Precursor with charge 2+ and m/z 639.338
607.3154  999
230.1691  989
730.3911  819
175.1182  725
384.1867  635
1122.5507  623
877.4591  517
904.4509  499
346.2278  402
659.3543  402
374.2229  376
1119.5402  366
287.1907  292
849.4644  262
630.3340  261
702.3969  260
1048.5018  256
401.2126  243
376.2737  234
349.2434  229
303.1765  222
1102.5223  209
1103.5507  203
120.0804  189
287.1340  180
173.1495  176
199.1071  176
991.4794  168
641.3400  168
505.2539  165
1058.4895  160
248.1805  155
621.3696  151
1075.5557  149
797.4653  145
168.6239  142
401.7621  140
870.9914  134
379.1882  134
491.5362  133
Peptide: (tmt)-GSPTSAFPER (very high)
Formula: C53[13C]4H89N14[15N]O18
Intensity explained: 62%
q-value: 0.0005
Neutral mass: 1276.661 Da
Assigned peaks:
* 175.1182 = y1
* 401.2126 = y3
* 904.4509 = y8
* 991.4794 = y9
* 287.1907 = b1
* 374.2229 = b2
* 659.3543 = b5
* 730.3911 = b6
* 877.4591 = b7
* 1103.5507 = b9
* 287.1340 = y2-17
* 384.1867 = y3-17
* 641.3400 = b5-18
* 346.2278 = a2
* 702.3969 = a6
* 849.4644 = a7
* 1075.5557 = a9
* 630.3340 = precursor-18^2
* 199.1071 = internal PT
* 120.0804 = Imm-F
* 230.1691 = tag ion

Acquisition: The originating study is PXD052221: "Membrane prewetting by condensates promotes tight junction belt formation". Species of origin: Canis lupus familiaris. Sample details: strain: MDCK-II. The digest was prepared with trypsin. The experiment used Orbitrap Fusion Lumos as its mass spectrometer.